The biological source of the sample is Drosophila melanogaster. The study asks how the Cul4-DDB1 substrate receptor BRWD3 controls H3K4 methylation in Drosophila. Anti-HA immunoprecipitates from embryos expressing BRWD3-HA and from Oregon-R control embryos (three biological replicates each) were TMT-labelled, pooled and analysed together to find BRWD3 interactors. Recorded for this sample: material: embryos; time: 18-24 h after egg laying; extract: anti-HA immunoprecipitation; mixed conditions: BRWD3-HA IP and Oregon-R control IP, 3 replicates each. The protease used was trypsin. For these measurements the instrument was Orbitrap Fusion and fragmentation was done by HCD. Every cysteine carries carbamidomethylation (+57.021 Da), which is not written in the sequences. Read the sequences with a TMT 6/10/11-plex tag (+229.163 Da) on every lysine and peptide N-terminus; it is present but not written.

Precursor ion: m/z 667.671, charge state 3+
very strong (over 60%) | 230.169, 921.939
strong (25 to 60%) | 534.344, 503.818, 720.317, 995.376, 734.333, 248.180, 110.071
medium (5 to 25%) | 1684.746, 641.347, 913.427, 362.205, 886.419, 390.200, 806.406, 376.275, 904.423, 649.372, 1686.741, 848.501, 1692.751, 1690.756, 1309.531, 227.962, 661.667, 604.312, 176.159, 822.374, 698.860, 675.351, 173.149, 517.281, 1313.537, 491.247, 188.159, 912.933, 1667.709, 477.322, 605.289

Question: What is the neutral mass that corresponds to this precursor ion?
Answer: 1999.991 Da, found by subtracting 1.00728 from the m/z and multiplying the difference by 3.

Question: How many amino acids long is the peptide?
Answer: Its length is 11 residues.

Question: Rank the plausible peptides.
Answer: CTNDCDKDGTK, almost certain, 99%

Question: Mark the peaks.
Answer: y1 = 376.275 | y2 = 477.322 | y3 = 534.344 | y4 = 649.372 | y5++ = 503.818 | y7++ = 641.347 | y8++ = 698.860 | y10++ = 806.406 | b1 = 390.200 | b2 = 491.247 | b3 = 605.289 | b4 = 720.317 | b6 = 995.376 | b8++ = 734.333 | a1 = 362.205 | precursor-H2O+++ = 661.667 | tag ion = 230.169

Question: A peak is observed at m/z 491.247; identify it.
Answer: You are looking at b2 at m/z 491.247, which corresponds to the first 2 residues (CT), charge 1+.